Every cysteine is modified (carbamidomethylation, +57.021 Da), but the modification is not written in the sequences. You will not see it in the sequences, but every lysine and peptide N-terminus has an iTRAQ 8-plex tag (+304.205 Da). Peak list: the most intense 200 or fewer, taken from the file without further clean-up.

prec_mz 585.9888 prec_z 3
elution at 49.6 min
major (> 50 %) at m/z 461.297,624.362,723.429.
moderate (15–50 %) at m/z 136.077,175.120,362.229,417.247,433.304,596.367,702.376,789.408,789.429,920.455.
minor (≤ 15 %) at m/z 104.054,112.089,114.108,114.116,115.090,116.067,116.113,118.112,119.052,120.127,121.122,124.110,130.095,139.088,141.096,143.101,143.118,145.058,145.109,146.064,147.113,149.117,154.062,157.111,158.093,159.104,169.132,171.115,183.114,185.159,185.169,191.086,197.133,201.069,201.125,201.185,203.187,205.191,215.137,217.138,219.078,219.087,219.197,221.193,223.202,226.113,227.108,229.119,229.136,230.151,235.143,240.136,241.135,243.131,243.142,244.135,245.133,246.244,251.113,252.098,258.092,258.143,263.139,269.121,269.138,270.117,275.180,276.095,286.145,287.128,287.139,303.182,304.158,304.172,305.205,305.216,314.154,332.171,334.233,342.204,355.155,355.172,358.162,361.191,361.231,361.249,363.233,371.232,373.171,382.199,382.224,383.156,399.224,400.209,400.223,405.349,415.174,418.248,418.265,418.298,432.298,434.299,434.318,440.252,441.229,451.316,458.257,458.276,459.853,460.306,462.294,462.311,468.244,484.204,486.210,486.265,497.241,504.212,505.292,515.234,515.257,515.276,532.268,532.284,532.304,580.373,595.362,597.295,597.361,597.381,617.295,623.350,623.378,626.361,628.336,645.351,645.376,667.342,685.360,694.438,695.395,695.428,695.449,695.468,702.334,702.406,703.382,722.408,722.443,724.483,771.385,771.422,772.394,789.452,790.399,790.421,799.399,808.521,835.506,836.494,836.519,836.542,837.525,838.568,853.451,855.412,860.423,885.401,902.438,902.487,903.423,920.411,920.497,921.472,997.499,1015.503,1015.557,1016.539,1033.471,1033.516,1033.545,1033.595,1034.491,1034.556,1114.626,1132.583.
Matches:
#1 GVYVLMSGLDLER	firm, 99%
Modified residues: only the fixed ones; Elemental formula: C71[13C]7H130N19[15N]O23S; Monoisotopic mass: 1754.9544 Da; Precursor error: -5.6 ppm; Backbone bonds with an ion: 12 of 12; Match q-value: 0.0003; From protein: Isovaleryl-CoA dehydrogenase, mitochondrial (IVD, A0ABI7Y7Z3); Protein positions: 278-290; Precursor neutral mass: 1754.945 Da; Stretches of unproven order: none
Fragment assignments: y1 +R = 175.120; y2 +E = 304.158; y3 +L = 417.247; y4 +D = 532.268; y5 +L = 645.351; y6 +G = 702.376; y7 +S = 789.408; y8 +M = 920.455; y9 +L = 1033.545; y10 +V = 1132.583; b1 +G = 362.229; b2 +V = 461.297; b3 +Y = 624.362; b4 +V = 723.429; b5 +L = 836.519; y1-NH3 = 158.093; y2-H2O = 286.145; y2-NH3 = 287.139; y3-NH3 = 400.223; y4-NH3 = 515.234; y5-NH3 = 628.336; y6-NH3 = 685.360; y7-H2O = 771.385; y7-NH3 = 772.394; y8-H2O = 902.438; y8-NH3 = 903.423; y9-H2O = 1015.503; a1 = 334.233; a2 = 433.304; a3 = 596.367; a5 = 808.521; MS-CO internal = 191.086; MS-H2O internal = 201.069; LE-CO internal = 215.137; MS internal = 219.078; LD internal = 229.119; VY-CO internal = 235.143; LE internal = 243.131; SGL internal = 258.143; VY internal = 263.139; DLE internal = 358.162; SGLD internal = 373.171; GLDL internal = 399.224; imm. M = 104.054; imm. Y = 136.077; tag reporter = 114.108; tag reporter = 114.116; tag reporter = 116.113; tag reporter = 118.112; tag reporter = 121.122; b1 iso1 = 363.233; y3 iso1 = 418.248; y6 iso1 = 703.382; b5 iso1 = 837.525; y9 iso1 = 1034.556

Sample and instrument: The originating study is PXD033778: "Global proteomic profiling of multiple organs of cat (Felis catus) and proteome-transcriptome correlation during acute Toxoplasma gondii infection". The sample originates from Felis catus. Conditions of this sample: time: 7 days post-infection. The digestion used trypsin. MS/MS acquired on TripleTOF 5600.